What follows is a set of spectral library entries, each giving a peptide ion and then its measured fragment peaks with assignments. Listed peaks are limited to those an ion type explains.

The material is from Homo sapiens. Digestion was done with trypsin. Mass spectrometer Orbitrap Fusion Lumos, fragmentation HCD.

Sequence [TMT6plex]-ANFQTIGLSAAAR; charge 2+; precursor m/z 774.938
158.09 142 y1-NH3
175.12 762 y1
229.13 160 y2-NH3
230.17 999 cleaved tag
246.16 92 y2
258.15 75 internal GLS
273.21 418 a1
300.17 122 y3-NH3
301.21 506 b1
387.25 119 a2
388.23 83 y4
415.25 531 b2
475.26 186 y5
534.32 259 a3
562.32 231 b3
645.37 310 y7
662.38 132 a4
690.38 417 b4
758.45 221 y8
763.43 76 a5
765.93 65 precursor-H2O++
766.43 479 precursor-NH3++
766.93 550 precursor-NH3++ isotope
791.43 466 b5
859.50 359 y9
876.52 80 a6
886.50 72 b6-H2O
904.51 163 b6
905.51 184 b6 isotope
961.53 369 b7
970.53 81 y10-NH3
987.56 185 y10
988.56 222 y10 isotope
1074.61 125 b8
1075.62 135 b8 isotope
1134.62 206 y11
1135.63 276 y11 isotope
1144.62 87 b9-NH3
1215.66 97 b10-NH3
1231.65 87 y12-NH3
1232.66 87 y12-NH3 isotope
1248.67 250 y12
Estimated confidence: almost certain

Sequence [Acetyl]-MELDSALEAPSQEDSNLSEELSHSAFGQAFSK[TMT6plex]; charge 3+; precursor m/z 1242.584
146.06 306 a1
174.06 634 b1
225.12 147 internal EL-H2O
230.17 320 cleaved tag
243.13 140 internal EL
295.14 93 internal PSQ-H2O
298.14 258 internal EAP
303.10 999 b2
313.15 121 internal PSQ
340.15 372 internal ELD-H2O
358.16 458 internal ELD
376.28 286 y1
416.18 884 b3
463.31 373 y2
531.21 450 b4
557.22 101 internal PSQED
600.23 709 b5-H2O
610.38 315 y3
618.25 384 b5
671.27 844 b6-H2O
681.41 352 y4
689.28 290 b6
809.47 138 y5
866.49 590 y6
1013.56 330 y7
1084.60 329 y8
1171.62 404 y9
1308.70 214 y10
1362.66 129 y23++
1395.72 260 y11
Estimated confidence: almost certain